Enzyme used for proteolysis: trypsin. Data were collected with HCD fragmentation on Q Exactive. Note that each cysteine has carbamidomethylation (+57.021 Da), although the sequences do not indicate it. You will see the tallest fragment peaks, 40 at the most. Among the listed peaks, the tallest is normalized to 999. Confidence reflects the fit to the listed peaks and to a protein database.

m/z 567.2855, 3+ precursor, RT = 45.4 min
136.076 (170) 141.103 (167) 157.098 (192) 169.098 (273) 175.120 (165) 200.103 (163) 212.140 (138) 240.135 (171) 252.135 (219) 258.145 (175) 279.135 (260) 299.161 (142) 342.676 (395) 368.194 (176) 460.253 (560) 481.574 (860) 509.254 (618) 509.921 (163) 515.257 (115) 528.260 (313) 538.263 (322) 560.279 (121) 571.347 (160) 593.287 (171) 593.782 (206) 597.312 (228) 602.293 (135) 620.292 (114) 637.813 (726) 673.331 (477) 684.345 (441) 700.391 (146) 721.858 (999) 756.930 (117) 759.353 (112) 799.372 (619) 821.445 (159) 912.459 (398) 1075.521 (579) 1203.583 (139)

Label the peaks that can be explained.
175.120,y1 +R
460.253,y4 +GVE
597.312,y5 +H
299.161,y5++
684.345,y6 +S
342.676,y6++
799.372,y7 +D
912.459,y8 +L
1075.521,y9 +Y
538.263,y9++
1203.583,y10 +Q
602.293,y10++
637.813,y11++ +A
673.331,y12++ +A
721.858,y13++ +P
481.574,y13+++
515.257,y14+++ +T
157.098,b2 +VG
258.145,b3 +T
593.287,y10-H2O++
593.782,y10-NH3++
240.135,b3-H2O
141.103,internal-PA-CO
169.098,internal-PA
200.103,internal-AQ
368.194,internal-PAAQ
136.076,imm Y

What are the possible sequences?
1. VGTPAAQYLDSHGVER | confident